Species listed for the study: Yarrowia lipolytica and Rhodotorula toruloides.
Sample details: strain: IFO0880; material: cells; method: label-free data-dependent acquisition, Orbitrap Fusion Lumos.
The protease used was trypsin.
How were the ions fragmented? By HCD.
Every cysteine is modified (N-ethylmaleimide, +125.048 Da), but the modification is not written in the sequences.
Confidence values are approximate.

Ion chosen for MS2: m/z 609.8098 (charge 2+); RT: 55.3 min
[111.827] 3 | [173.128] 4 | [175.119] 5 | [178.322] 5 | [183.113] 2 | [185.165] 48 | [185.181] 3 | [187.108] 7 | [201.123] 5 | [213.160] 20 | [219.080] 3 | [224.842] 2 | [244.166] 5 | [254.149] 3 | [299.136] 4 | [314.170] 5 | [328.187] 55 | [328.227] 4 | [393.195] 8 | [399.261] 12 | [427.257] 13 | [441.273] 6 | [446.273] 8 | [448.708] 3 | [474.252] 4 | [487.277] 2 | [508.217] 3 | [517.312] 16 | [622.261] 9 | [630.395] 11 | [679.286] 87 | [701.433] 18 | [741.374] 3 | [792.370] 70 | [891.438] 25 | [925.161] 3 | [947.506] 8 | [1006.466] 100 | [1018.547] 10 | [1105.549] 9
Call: LVDVLGNDMSR (confidence 0.99)
Modified residues: none
Precursor error: -1.9 ppm
Matched intensity: 76%
Backbone bonds with an ion: 8 of 10
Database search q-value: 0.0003
Precursor neutral mass: 1217.605 Da
Residues the ladder does not order: L1-V2, M9-S10
Explained peaks: 175.119: y1 | 393.195: y3 | 508.217: y4 | 622.261: y5 | 679.286: y6 | 792.370: y7 | 891.438: y8 | 1006.466: y9 | 213.160: b2 | 328.187: b3 | 427.257: b4 | 185.165: a2 | 399.261: a4 | 219.080: internal-MS | 314.170: internal-VDV